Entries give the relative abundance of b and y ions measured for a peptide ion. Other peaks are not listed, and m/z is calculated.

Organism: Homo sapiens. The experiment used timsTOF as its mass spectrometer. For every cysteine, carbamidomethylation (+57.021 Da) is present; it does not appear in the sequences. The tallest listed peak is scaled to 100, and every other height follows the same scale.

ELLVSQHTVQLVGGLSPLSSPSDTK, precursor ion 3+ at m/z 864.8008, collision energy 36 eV
-----
m_z 356.218; I 30; assignment b3
m_z 363.187; I 27; assignment y3
m_z 466.240; I 84; assignment y9^2
m_z 509.756; I 39; assignment y10^2
m_z 542.318; I 22; assignment b5
m_z 547.272; I 21; assignment y5
m_z 568.309; I 72; assignment b10^2
m_z 623.320; I 41; assignment y13^2
m_z 624.851; I 64; assignment b11^2
m_z 634.304; I 21; assignment y6
m_z 672.854; I 23; assignment y14^2
m_z 674.385; I 37; assignment b12^2
m_z 702.896; I 59; assignment b13^2
m_z 721.336; I 40; assignment y7
m_z 729.396; I 29; assignment y15^2
m_z 731.407; I 61; assignment b14^2
m_z 787.949; I 39; assignment b15^2
m_z 831.465; I 35; assignment b16^2
m_z 834.420; I 31; assignment y8
m_z 893.483; I 22; assignment y18^2
m_z 931.473; I 100; assignment y9
m_z 980.049; I 5; assignment b19^2
m_z 1007.552; I 23; assignment b9
m_z 1018.505; I 48; assignment y10
m_z 1023.565; I 24; assignment b20^2
m_z 1069.558; I 21; assignment y21^2
m_z 1119.092; I 32; assignment y22^2
m_z 1135.611; I 26; assignment b10
m_z 1175.634; I 51; assignment y23^2
m_z 1188.611; I 32; assignment y12
m_z 1245.632; I 12; assignment y13
m_z 1248.695; I 9; assignment b11
m_z 1461.806; I 23; assignment b14
-----

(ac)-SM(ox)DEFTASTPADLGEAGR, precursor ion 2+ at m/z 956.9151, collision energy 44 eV
-----
m_z 303.178; I 56; assignment y3
m_z 489.242; I 100; assignment y5
m_z 602.326; I 45; assignment y6
m_z 885.442; I 48; assignment y9
m_z 986.490; I 75; assignment y10
m_z 1073.522; I 23; assignment y11
-----

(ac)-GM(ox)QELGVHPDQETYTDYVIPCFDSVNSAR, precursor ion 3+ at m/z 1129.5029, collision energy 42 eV
-----
m_z 576.759; I 84; assignment y10^2
m_z 633.331; I 62; assignment y6
m_z 682.835; I 94; assignment y12^2
m_z 930.391; I 75; assignment b16^2
m_z 1004.459; I 100; assignment y17^2
m_z 1011.923; I 44; assignment b17^2
m_z 1061.457; I 74; assignment b18^2
m_z 1117.999; I 52; assignment b19^2
m_z 1152.510; I 71; assignment y10
-----

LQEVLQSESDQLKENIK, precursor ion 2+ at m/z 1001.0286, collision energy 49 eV
-----
m_z 242.150; I 57; assignment b2
m_z 371.193; I 61; assignment b3
m_z 470.261; I 36; assignment b4
m_z 503.282; I 26; assignment y4
m_z 583.345; I 52; assignment b5
m_z 631.377; I 71; assignment y5
m_z 711.404; I 100; assignment b6
m_z 744.461; I 39; assignment y6
m_z 1418.712; I 16; assignment y12
-----

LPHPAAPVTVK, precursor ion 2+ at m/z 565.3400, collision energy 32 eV
-----
m_z 246.181; I 42; assignment y2
m_z 348.203; I 43; assignment b3
m_z 543.350; I 43; assignment y5
m_z 587.330; I 33; assignment b6
m_z 614.387; I 100; assignment y6
m_z 685.424; I 30; assignment y7
m_z 782.477; I 41; assignment y8
m_z 783.451; I 47; assignment b8
m_z 919.536; I 59; assignment y9
m_z 983.567; I 52; assignment b10
-----

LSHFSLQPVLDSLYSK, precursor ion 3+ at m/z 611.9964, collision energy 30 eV
-----
m_z 338.182; I 58; assignment b3
m_z 485.251; I 24; assignment b4
m_z 511.282; I 64; assignment y9^2
m_z 572.283; I 41; assignment b5
m_z 597.324; I 36; assignment y5
m_z 685.367; I 100; assignment b6
m_z 712.351; I 50; assignment y6
m_z 813.425; I 74; assignment b7
m_z 825.435; I 45; assignment y7
m_z 924.504; I 56; assignment y8
m_z 1021.556; I 57; assignment y9
-----

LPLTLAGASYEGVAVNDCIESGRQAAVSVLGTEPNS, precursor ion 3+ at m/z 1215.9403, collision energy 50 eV
-----
m_z 324.228; I 72; assignment b3
m_z 604.257; I 78; assignment y6
m_z 903.442; I 37; assignment y9
m_z 1237.103; I 48; assignment y24^2
m_z 1272.643; I 100; assignment y13
-----

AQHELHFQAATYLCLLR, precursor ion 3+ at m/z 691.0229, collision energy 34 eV
-----
m_z 358.677; I 90; assignment b6^2
m_z 496.241; I 94; assignment b8^2
m_z 531.759; I 60; assignment b9^2
m_z 561.318; I 33; assignment y4
m_z 567.278; I 46; assignment b10^2
m_z 579.289; I 57; assignment b5
m_z 617.802; I 100; assignment b11^2
m_z 674.402; I 50; assignment y5
m_z 755.875; I 98; assignment b13^2
m_z 837.465; I 72; assignment y6
m_z 863.416; I 12; assignment b7
m_z 938.513; I 28; assignment y7
m_z 1080.587; I 12; assignment y9
m_z 1208.646; I 52; assignment y10
-----

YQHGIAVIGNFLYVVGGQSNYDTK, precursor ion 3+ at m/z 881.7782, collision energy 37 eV
-----
m_z 248.160; I 28; assignment y2
m_z 470.256; I 37; assignment b9^2
m_z 485.217; I 24; assignment y9^2
m_z 526.251; I 5; assignment y4
m_z 534.751; I 59; assignment y10^2
m_z 584.286; I 37; assignment y11^2
m_z 600.812; I 49; assignment b11^2
m_z 640.294; I 32; assignment y5
m_z 657.354; I 82; assignment b12^2
m_z 665.817; I 58; assignment y12^2
m_z 727.326; I 32; assignment y6
m_z 738.885; I 73; assignment b13^2
m_z 769.399; I 77; assignment b7
m_z 788.420; I 40; assignment b14^2
m_z 855.384; I 35; assignment y7
m_z 881.426; I 54; assignment y16^2
m_z 882.483; I 12; assignment b8
m_z 912.406; I 29; assignment y8
m_z 939.505; I 37; assignment b9
m_z 969.427; I 100; assignment y9
m_z 1053.548; I 27; assignment b10
m_z 1068.496; I 38; assignment y10
m_z 1167.564; I 30; assignment y11
m_z 1200.616; I 21; assignment b11
m_z 1330.627; I 7; assignment y12
-----

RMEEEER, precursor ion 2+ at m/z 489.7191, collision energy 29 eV
-----
m_z 433.204; I 67; assignment y3
m_z 546.234; I 17; assignment b4
m_z 562.247; I 100; assignment y4
m_z 675.277; I 45; assignment b5
m_z 691.289; I 74; assignment y5
m_z 822.330; I 73; assignment y6
-----

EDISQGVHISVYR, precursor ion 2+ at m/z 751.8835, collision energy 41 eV
-----
m_z 245.077; I 45; assignment b2
m_z 338.182; I 36; assignment y2
m_z 358.161; I 16; assignment b3
m_z 437.251; I 25; assignment y3
m_z 524.283; I 41; assignment y4
m_z 573.251; I 34; assignment b5
m_z 637.367; I 24; assignment y5
m_z 774.426; I 100; assignment y6
m_z 866.400; I 38; assignment b8
m_z 873.494; I 24; assignment y7
m_z 930.516; I 34; assignment y8
m_z 979.484; I 12; assignment b9
m_z 1058.574; I 27; assignment y9
m_z 1066.516; I 16; assignment b10
m_z 1145.606; I 27; assignment y10
m_z 1258.690; I 12; assignment y11
-----

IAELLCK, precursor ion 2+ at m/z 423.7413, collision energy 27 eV
-----
m_z 307.143; I 100; assignment y2
m_z 314.171; I 39; assignment b3
m_z 420.228; I 31; assignment y3
m_z 533.312; I 26; assignment y4
m_z 662.354; I 59; assignment y5
m_z 733.391; I 41; assignment y6
-----

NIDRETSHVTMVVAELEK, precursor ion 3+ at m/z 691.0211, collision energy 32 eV
-----
m_z 276.155; I 21; assignment y2
m_z 389.239; I 28; assignment y3
m_z 477.225; I 100; assignment b8^2
m_z 499.262; I 33; assignment b4
m_z 518.282; I 21; assignment y4
m_z 526.760; I 46; assignment b9^2
m_z 559.810; I 40; assignment y10^2
m_z 577.283; I 38; assignment b10^2
m_z 589.319; I 19; assignment y5
m_z 642.804; I 19; assignment b11^2
m_z 671.855; I 24; assignment y12^2
m_z 688.388; I 12; assignment y6
m_z 692.338; I 34; assignment b12^2
m_z 729.353; I 8; assignment b6
m_z 741.872; I 44; assignment b13^2
m_z 787.456; I 28; assignment y7
m_z 816.385; I 28; assignment b7
m_z 841.912; I 30; assignment b15^2
m_z 918.496; I 57; assignment y8
m_z 953.444; I 23; assignment b8
m_z 1019.544; I 26; assignment y9
m_z 1118.613; I 21; assignment y10
-----

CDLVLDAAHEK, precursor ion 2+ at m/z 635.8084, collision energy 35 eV
-----
m_z 276.065; I 40; assignment b2
m_z 276.155; I 39; assignment y2
m_z 389.149; I 100; assignment b3
m_z 413.214; I 23; assignment y3
m_z 484.251; I 22; assignment y4
m_z 488.217; I 20; assignment b4
m_z 555.289; I 32; assignment y5
m_z 670.315; I 38; assignment y6
m_z 716.328; I 24; assignment b6
m_z 783.400; I 72; assignment y7
m_z 787.365; I 21; assignment b7
m_z 882.468; I 61; assignment y8
m_z 995.552; I 27; assignment y9
m_z 1110.579; I 3; assignment y10
-----